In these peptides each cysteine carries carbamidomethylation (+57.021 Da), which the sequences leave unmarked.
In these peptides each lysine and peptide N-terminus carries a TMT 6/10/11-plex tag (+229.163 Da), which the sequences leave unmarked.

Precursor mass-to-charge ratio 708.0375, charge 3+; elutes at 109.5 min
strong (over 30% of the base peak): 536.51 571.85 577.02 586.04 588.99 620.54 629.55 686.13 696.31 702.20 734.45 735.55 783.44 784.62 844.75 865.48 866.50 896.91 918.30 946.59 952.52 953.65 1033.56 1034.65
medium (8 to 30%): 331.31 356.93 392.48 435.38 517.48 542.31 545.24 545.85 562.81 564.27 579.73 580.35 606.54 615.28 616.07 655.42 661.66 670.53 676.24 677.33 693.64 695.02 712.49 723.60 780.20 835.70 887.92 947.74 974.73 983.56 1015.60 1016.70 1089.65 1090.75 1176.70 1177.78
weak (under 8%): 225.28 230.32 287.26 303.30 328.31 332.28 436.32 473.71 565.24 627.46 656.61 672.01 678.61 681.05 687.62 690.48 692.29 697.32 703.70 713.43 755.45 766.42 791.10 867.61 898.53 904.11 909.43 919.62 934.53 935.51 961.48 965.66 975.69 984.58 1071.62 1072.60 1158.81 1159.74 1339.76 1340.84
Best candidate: TPGGLGAYSHSMGLEFIR (99%)
PTMs: only the fixed ones
Molecular formula: C92[13C]4H149N24[15N]O27S
Monoisotopic mass: 2121.0880 Da
Precursor error: +1.3 ppm
Explained intensity: 70%
Cleavages seen: 15 of 17
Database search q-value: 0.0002
From protein: Alanine transaminase (PAPYR_3344, A0ABQ8UMD4)
Location: 105-122
Matched peaks: a1 303.30, b1 331.31, b6(2+) 356.93, y3 435.38, y3 13C 436.32, b9(2+) 517.48, b4 542.31, y9(2+) 545.24, y4 564.27, y4 13C 565.24, b10-18(2+) 577.02, b10(2+) 586.04, y10(2+) 588.99, b11-18(2+) 620.54, a5 627.46, b11(2+) 629.55, b5 655.42, b5 13C 656.61, y11(2+) 670.53, y5 677.33, b12(2+) 695.02, precursor-18(3+) 702.20, b6 712.49, b6 13C 713.43, b13(2+) 723.60, y6 734.45, y6 13C 735.55, a7 755.45, b14(2+) 780.20, b7 783.44, b7 13C 784.62, y14(2+) 791.10, b15-18(2+) 835.70, b15(2+) 844.75, y7 865.48, y7 13C 866.50, y17-17(2+) or y17-18(2+) 887.92, y17(2+) 896.91, b16(2+) 918.30, y8-18 934.53, b8 946.59, b8 13C 947.74, y8 952.52, b17-18(2+) 965.66, b17(2+) 974.73, b9-18 1015.60, b9-18 13C 1016.70, b9 1033.56, y9 1089.65, y10 1176.70, y10 13C 1177.78, y11 1339.76

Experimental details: The sample derives from Paratrimastix pyriformis. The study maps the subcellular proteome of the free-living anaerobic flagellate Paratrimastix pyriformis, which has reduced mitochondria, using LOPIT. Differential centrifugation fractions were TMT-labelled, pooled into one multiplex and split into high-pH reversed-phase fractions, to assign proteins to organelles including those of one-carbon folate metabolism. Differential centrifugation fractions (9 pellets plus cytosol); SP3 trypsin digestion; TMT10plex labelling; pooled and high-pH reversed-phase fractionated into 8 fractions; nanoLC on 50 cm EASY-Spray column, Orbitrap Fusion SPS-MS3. Sample details: material: cells; tmt channels: differential centrifugation subcellular fractions (LOPIT). The digesting enzyme was trypsin. Fragment spectra were generated by CID and measured on Orbitrap Fusion. MS2 resolution: low (0.5 m/z tolerance).